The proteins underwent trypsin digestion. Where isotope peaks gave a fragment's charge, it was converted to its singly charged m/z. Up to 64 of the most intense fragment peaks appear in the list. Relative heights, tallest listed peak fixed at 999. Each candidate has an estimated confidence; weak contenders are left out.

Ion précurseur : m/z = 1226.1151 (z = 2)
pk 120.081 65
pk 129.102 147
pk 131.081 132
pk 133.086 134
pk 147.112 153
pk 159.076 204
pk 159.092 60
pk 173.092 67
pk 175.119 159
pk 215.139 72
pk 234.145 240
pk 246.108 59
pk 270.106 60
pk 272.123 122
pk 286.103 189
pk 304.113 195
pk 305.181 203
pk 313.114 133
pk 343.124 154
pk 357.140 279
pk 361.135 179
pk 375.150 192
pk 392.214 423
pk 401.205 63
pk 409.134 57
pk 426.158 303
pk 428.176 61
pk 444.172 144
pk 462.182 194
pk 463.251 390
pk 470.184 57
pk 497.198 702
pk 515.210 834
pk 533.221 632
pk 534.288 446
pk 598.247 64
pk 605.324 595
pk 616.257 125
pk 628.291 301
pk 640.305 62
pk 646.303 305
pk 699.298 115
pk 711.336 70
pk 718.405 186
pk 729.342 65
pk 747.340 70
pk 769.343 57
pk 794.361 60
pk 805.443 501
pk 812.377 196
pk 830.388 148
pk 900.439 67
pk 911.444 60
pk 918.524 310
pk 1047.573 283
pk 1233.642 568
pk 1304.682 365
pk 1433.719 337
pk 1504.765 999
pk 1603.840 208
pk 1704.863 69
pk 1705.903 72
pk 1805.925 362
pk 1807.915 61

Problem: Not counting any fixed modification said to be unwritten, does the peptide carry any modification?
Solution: Negative.

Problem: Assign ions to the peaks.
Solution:
m/z 147.11: y(1) +K
m/z 234.15: y(2) +S
m/z 305.18: y(3) +A
m/z 392.21: y(4) +S
m/z 463.25: y(5) +A
m/z 534.29: y(6) +A
m/z 605.32: y(7) +A
m/z 718.41: y(8) +L
m/z 805.44: y(9) +S
m/z 918.52: y(10) +L
m/z 1047.57: y(11) +E
m/z 1233.64: y(12) +W
m/z 1304.68: y(13) +A
m/z 1433.72: y(14) +E
m/z 1504.77: y(15) +A
m/z 1603.84: y(16) +V
m/z 1704.86: y(17) +T
m/z 1805.93: y(18) +T
m/z 159.08: b(2) +SA
m/z 246.11: b(3) +S
m/z 361.14: b(4) +D
m/z 462.18: b(5) +T
m/z 533.22: b(6) +A
m/z 646.30: b(7) +I
m/z 129.10: y(1)-H2O
m/z 343.12: b(4)-H2O
m/z 444.17: b(5)-H2O
m/z 515.21: b(6)-H2O
m/z 628.29: b(7)-H2O
m/z 729.34: b(8)-H2O
m/z 830.39: b(9)-H2O
m/z 131.08: a(2)
m/z 173.09: int. TA
m/z 215.14: int. IT
m/z 272.12: int. AEA
m/z 286.10: int. SDT-H2O
m/z 304.11: int. SDT
m/z 375.15: int. ASDT
m/z 401.21: int. DTAI
m/z 159.09: immonium W

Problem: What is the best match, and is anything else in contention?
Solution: SASDTAITTVAEAWELSLAAASASK
Assignment confidence: very high